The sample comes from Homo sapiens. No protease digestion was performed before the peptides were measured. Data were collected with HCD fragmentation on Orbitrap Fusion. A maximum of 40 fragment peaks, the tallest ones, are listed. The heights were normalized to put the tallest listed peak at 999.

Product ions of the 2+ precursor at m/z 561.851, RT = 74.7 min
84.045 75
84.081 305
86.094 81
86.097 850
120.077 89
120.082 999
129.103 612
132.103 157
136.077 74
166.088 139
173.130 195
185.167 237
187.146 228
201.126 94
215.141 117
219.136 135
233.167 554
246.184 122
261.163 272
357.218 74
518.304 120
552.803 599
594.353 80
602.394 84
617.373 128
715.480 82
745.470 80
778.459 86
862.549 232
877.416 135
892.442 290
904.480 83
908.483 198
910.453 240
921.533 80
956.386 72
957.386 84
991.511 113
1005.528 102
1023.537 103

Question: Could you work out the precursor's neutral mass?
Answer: (m/z − 1.00728) × 2 = 1121.687 Da.

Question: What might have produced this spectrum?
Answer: FLFLKEVKV
Probability: 99%
Close rivals: none close

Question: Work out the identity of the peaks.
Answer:
y2 246.184
y5 602.394
y6 715.480
y7 862.549
b2 261.163
b6 778.459
a2 233.167
int(KEV) 357.218
int(FLKE) 518.304
imm E-H2O 84.045
imm K-NH3 84.081
imm L/I 86.097
imm F 120.082

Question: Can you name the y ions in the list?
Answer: y2, y5, y6 and y7.

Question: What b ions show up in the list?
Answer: b2 and b6.

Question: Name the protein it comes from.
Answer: LINE-1 type transposase domain-containing protein 1 (L1TD1, Q5T7N2), residues 357 to 365.